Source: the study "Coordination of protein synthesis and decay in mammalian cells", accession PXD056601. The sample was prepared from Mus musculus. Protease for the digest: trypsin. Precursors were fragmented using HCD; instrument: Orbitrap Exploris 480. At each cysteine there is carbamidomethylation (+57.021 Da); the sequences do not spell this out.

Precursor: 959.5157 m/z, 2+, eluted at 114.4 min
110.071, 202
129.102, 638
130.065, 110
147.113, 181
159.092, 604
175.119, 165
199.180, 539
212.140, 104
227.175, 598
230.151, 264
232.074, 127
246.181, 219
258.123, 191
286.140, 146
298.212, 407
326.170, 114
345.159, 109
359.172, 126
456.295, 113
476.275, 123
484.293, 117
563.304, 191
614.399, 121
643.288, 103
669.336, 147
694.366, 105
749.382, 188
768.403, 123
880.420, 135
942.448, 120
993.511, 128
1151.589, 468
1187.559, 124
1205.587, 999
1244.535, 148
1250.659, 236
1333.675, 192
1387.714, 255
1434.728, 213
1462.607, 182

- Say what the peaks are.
  147.113 = y1+ +K, 246.181 = y2+ +V, 476.275 = y4+ +TE, 563.304 = y5+ +S, 749.382 = y6+ +W, 880.420 = y7+ +M, 993.511 = y8+ +I, 1205.587 = y10+ +PD, 1333.675 = y11+ +K, 1434.728 = y12+ +T, 227.175 = b2+ +LI, 298.212 = b3+ +A, 484.293 = b4+ +W, 129.102 = y1-H2O+, 199.180 = a2+, 456.295 = a4+, 212.140 = internal TK-H2O, 230.151 = internal TK, 258.123 = internal AW, 326.170 = internal PDI, 359.172 = internal AWT, 643.288 = internal PDIMW, 159.092 = Imm-W

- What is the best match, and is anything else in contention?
  1. LIAWTKPDIMWSTEVK (highly likely)

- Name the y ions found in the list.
  y1, y2, y4, y5, y6, y7, y8, y10, y11 and y12.

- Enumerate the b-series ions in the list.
  b2, b3 and b4.